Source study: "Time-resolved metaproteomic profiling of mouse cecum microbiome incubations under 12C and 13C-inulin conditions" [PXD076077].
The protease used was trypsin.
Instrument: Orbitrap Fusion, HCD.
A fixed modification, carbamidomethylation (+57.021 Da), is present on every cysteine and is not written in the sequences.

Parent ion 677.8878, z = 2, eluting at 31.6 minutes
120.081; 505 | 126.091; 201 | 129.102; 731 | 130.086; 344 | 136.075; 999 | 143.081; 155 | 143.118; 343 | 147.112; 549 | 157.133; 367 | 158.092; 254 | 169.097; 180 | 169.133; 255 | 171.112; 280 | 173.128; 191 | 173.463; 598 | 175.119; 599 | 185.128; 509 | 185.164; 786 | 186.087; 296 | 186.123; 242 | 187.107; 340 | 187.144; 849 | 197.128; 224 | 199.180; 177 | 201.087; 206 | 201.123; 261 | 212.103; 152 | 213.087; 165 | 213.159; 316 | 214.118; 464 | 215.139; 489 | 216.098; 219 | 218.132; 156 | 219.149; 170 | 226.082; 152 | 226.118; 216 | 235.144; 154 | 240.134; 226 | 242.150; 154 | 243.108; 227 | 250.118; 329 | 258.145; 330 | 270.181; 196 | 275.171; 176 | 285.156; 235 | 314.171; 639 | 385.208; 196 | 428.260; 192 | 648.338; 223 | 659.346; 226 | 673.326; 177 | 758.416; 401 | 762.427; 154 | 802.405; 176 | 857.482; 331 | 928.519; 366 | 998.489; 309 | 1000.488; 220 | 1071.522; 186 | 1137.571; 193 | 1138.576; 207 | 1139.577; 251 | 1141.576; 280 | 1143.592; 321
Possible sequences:
  IAELAVVNNGVQK, confident, 99%
Modifications: none; Theoretical neutral mass: 1353.7616 Da; Error: -0.4 ppm; Share of listed intensity explained: 28%; Backbone bonds with an ion: 8 of 12; Observed mass: 1353.761 Da
Peak identities: 129.102 = y1-H2O, 130.086 = y1-NH3, 147.112 = y1, 157.133 = a2, 185.128 = b2, 258.145 = y2-NH3, 270.181 = AVV internal, 275.171 = y2, 285.156 = GVQ internal, 314.171 = b3, 385.208 = AELA internal, 659.346 = y6, 758.416 = y7, 857.482 = y8, 928.519 = y9